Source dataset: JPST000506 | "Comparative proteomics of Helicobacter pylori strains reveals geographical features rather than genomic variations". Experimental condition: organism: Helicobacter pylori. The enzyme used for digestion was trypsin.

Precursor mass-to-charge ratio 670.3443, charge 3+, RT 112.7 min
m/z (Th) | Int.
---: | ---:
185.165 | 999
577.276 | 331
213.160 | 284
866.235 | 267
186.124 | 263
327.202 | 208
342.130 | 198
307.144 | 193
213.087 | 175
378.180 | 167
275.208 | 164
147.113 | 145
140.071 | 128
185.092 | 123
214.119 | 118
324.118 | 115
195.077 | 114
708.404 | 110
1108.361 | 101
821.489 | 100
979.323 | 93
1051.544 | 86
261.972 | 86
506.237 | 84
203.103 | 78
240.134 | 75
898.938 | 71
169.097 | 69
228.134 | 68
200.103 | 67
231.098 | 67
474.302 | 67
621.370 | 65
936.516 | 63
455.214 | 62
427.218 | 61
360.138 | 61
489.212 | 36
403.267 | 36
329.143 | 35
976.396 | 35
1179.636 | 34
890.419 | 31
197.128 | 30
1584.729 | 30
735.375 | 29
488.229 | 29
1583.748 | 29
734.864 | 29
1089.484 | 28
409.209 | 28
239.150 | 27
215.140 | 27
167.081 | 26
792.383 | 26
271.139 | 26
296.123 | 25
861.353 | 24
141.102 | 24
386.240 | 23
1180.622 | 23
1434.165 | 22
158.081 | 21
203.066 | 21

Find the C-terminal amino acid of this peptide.
It is lysine (K).

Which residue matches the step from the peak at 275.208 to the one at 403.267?
A residue mass of 128.059, that of glutamine (Q), matches the observed gap of 128.059.

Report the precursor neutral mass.
Neutral mass = 3 × (m/z − 1.00728) = 2008.011 Da.

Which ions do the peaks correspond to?
185.165 is a2 | 213.160 is b2 | 186.124 is NV-CO internal | 327.202 is b3 | 275.208 is y2 | 147.113 is y1 | 214.119 is NV internal | 708.404 is y6 | 821.489 is y7 | 1051.544 is y9 | 898.938 is y16++ | 228.134 is IN internal | 200.103 is AQ internal | 474.302 is y4 | 621.370 is y5 | 936.516 is y8 | 403.267 is y3 | 329.143 is NVD internal | 1179.636 is y10 | 890.419 is y16-NH3++ | 1583.748 is y14 | 734.864 is y13++ | 792.383 is y14++ | 386.240 is y3-NH3 | 203.066 is DS internal

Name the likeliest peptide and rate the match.
VINVDSSDKDDLSFAQKK - secure, 99%

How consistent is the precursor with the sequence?
theoretical_mz=670.3444; error=-0.1 ppm.